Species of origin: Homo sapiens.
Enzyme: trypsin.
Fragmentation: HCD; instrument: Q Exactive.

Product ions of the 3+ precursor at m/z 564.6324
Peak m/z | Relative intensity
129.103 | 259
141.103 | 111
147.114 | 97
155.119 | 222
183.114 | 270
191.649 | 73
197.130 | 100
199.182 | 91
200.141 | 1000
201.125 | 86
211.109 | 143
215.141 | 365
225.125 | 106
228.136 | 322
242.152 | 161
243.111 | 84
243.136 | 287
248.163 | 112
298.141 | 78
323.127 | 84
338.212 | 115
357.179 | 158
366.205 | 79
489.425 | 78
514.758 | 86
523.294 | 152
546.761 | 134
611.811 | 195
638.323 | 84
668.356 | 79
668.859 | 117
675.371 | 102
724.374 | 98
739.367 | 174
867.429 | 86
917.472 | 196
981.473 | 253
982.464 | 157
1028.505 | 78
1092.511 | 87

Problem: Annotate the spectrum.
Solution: 147.114 = y1 +K, 248.163 = y2 +T, 523.294 = y4 +M(+15.99)K, 638.323 = y5 +D, 739.367 = y6 +T, 867.429 = y7 +Q, 981.473 = y8 +N, 611.811 = y10 2+ +LQ, 668.356 = y11 2+ +I, 228.136 = b2 +NL, 357.179 = b3 +E, 129.103 = y1-H2O, 675.371 = y6-CH4SO, 917.472 = y8-CH4SO, 1092.511 = y9-NH3, 546.761 = y9-NH3 2+, 211.109 = b2-NH3, 200.141 = a2, 215.141 = int(LE-CO), 225.125 = int(LE-H2O), 242.152 = int(LQ), 243.111 = int(QN), 243.136 = int(LE), 668.859 = y11 2+ isotope

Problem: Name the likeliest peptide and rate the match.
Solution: NLEILQNQTDM(+15.99)KTK
Confidence: confident
Not ruled out: none close

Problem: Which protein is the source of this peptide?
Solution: DNA mismatch repair protein Msh3 (MSH3, P20585), residues 544 to 557.

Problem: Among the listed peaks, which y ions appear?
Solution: y1, y2, y4, y5, y6, y7, y8, y10 and y11.

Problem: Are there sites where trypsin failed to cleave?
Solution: Yes, 1: after K12.

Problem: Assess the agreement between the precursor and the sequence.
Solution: Error +11.4 ppm vs. calculated m/z 564.6259.